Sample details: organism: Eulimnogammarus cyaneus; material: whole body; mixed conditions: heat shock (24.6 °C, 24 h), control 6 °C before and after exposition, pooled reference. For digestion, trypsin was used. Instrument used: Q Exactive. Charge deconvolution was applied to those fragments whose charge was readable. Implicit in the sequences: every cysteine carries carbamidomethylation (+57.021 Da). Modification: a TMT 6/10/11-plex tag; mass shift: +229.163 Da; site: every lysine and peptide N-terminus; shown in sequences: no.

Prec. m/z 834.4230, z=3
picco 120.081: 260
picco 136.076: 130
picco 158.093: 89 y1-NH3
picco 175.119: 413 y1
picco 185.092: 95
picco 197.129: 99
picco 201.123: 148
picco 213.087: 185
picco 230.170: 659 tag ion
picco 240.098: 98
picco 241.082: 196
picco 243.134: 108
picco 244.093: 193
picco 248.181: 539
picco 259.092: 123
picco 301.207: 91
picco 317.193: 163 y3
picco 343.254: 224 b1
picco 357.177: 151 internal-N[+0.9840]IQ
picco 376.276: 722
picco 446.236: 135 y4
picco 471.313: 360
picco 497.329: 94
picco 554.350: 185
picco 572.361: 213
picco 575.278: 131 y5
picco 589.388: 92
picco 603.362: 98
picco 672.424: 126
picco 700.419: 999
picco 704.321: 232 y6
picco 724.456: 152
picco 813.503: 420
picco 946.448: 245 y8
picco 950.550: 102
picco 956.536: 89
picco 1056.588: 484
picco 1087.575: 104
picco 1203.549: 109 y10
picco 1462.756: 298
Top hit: LELN[+0.9840]IQDLEEQLEEEEAAR
Confidence: high
Modified residues: deamidation on N4
Calculated mass: 2500.2383 Da
Mass error: +3.5 ppm
Bond coverage: 8 of 18